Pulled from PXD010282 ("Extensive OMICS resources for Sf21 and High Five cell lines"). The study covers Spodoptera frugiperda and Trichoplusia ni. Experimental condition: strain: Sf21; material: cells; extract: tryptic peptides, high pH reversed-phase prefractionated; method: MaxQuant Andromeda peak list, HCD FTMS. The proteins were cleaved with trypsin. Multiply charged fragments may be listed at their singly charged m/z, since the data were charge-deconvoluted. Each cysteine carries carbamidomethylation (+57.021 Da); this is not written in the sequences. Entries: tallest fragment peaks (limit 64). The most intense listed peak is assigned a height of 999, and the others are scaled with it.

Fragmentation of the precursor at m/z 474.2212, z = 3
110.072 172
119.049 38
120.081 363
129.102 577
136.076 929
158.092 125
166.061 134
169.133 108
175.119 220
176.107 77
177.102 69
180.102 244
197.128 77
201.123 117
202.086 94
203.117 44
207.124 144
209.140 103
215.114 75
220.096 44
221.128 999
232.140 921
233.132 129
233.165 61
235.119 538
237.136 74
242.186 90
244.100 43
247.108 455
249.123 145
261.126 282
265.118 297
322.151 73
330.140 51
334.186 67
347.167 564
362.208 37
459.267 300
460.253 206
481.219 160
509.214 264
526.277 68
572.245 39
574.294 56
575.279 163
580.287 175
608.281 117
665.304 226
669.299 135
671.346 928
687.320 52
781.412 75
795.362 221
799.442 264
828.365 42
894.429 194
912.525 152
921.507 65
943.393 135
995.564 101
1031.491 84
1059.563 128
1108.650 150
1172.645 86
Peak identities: y1 +R (175.12), y2 +G (232.14), y3 +D (347.17), y4 +L (460.25), y5 +D (575.28), y7 +GY (795.36), y8 +V (894.43), y9 +H (1031.49), y1-NH3 (158.09), y2-NH3 (215.11), y3-NH3 (330.14), b4-H2O (509.21), b5-H2O (608.28), b6-H2O (665.30), b7-H2O (828.37), b8-H2O (943.39), a2 (265.12), int PHV (334.19), int PHVGYD (669.30), immonium H (110.07), immonium Y (136.08)
Plausible peptides:
* EYPHVGYDLDGR, firm
Elemental formula: C63H89N17O21 | Monoisotopic mass: 1419.6419 Da | Intensity explained: 40% | Species: Spodoptera frugiperda | Measured neutral mass: 1419.642 Da | Order not shown by the fragments: E1-P3, G6-Y7